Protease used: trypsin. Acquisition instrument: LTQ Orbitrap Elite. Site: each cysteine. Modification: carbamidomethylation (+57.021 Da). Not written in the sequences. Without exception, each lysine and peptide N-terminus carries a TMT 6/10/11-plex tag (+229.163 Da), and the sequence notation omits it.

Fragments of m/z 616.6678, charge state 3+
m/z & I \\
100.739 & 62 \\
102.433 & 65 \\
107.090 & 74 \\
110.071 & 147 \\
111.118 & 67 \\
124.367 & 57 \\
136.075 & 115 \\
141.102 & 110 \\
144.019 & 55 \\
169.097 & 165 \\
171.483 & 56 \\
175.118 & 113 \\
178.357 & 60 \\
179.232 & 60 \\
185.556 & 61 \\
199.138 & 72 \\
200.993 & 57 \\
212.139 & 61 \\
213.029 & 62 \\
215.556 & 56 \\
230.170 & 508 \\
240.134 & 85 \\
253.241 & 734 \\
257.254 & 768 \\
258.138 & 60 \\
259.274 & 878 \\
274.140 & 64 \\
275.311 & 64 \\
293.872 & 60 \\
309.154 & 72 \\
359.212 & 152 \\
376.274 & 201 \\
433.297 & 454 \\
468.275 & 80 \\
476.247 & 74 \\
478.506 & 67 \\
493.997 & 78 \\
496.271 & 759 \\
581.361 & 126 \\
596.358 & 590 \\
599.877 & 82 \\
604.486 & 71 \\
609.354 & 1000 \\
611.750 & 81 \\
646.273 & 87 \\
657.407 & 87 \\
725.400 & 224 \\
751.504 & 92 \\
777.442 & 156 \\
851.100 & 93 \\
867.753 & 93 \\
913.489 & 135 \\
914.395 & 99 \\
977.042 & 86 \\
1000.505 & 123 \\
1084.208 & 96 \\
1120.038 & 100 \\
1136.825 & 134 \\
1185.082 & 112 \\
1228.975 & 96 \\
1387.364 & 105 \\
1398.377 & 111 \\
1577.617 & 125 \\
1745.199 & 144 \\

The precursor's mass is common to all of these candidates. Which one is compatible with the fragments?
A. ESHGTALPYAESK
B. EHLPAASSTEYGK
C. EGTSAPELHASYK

Final answer: B, EHLPAASSTEYGK.

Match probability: 0.99
Fragment annotation: y1 (376.274) | y2 (433.297) | y3 (596.358) | y4 (725.400) | y6 (913.489) | y7 (1000.505) | b1 (359.212) | b2 (496.271) | b3 (609.354) | b5 (777.442) | a2 (468.275) | a3 (581.361) | PAA internal (240.134) | imm. H (110.071) | imm. Y (136.075) | tag ion (230.170)